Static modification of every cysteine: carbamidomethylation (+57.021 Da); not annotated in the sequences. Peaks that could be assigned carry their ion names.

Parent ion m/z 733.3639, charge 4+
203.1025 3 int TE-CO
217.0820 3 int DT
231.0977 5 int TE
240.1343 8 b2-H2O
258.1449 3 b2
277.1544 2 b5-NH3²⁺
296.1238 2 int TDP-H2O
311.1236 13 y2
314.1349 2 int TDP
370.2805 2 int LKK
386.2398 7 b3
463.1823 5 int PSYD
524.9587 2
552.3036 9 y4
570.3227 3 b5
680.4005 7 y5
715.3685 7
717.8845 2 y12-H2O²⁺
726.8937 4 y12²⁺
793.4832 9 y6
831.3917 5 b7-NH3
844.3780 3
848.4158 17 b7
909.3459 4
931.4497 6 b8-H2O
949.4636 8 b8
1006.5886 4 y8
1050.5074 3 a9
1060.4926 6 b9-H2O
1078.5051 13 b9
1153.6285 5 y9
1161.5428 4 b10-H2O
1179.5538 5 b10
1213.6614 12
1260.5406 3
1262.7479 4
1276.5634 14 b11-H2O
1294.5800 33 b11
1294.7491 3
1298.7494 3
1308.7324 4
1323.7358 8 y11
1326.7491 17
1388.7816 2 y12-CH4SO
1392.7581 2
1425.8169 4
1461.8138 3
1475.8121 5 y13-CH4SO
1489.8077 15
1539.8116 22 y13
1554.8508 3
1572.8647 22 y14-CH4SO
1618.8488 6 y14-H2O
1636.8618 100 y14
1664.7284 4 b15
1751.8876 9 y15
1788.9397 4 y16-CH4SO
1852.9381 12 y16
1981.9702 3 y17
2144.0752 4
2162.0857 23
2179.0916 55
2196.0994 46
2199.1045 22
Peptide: KEKPSYDTETDPSEGLM(ox)NVLKKIYE
Match probability: 99%
Molecular formula: C128H204N30O46S
Intensity explained: 63%
Bond coverage: 18 of 24
Protein: Calcyclin-binding protein (CACYBP, Q9HB71)
Location: 176-200
Taxon: Homo sapiens
Stretches of unproven order: K1-E2, P4-S5, Y6-D7, N18-V19, K22-I23, Y24-E25

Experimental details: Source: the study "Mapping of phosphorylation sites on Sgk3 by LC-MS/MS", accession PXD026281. The sample was obtained from Homo sapiens. Proteins were digested with Glu-C. Tandem mass spectra were obtained on Q Exactive. Fragment peaks have been charge-reduced to 1+ wherever their charge could be determined.